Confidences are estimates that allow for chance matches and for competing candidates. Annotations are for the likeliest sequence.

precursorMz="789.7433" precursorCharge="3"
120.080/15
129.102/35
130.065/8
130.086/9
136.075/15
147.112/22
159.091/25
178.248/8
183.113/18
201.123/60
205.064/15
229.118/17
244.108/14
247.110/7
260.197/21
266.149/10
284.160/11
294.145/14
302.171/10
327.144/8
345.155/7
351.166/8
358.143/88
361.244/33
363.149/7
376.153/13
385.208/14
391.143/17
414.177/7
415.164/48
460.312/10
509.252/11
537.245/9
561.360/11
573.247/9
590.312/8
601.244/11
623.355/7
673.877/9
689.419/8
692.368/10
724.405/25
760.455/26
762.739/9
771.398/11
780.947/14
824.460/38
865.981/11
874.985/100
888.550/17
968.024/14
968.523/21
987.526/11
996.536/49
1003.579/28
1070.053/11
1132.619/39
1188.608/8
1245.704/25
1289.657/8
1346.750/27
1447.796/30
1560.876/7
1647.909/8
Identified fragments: 147.112 y1, 260.197 y2, 361.244 y3, 460.312 y4, 561.360 y5, 689.419 y6, 760.455 y7, 888.550 y8, 1003.579 y9, 1132.619 y10, 1245.704 y11, 623.355 y11^2+, 1346.750 y12, 673.877 y12^2+, 1447.796 y13, 724.405 y13^2+, 1560.876 y14, 780.947 y14^2+, 1647.909 y15, 824.460 y15^2+, 874.985 y16^2+, 968.024 y17^2+, 996.536 y18^2+, 1070.053 y19^2+, 229.118 b2, 376.153 b3, 129.102 y1-18, 130.086 y1-17, 865.981 y16-18^2+, 987.526 y18-18^2+, 358.143 b3-18, 415.164 b4-18, 601.244 b5-18, 201.123 a2, 205.064 int. M(ox)G, 244.108 int. GW, 247.110 int. VM(ox), 284.160 int. TSL-18, 302.171 int. TSL, 327.144 int. GWT-18, 345.155 int. GWT, 391.143 int. M(ox)GW, 159.091 Imm-W, 968.523 y17^2+ 13C
Putative peptide: EVM(ox)GWTSLTTLEDKAQTVTLK
Match probability: 0.50
Alternatives: EVM(ox)GWTSLTTIEDKAQTVTLK, 0.50
Leucine and isoleucine cannot be told apart here.

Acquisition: organism=Prevotella intermedia ATCC 25611 = DSM 20706. Sample details: strain: ATCC 25611. Proteins were subjected to digestion with trypsin. Analysis was carried out on Orbitrap Fusion Lumos.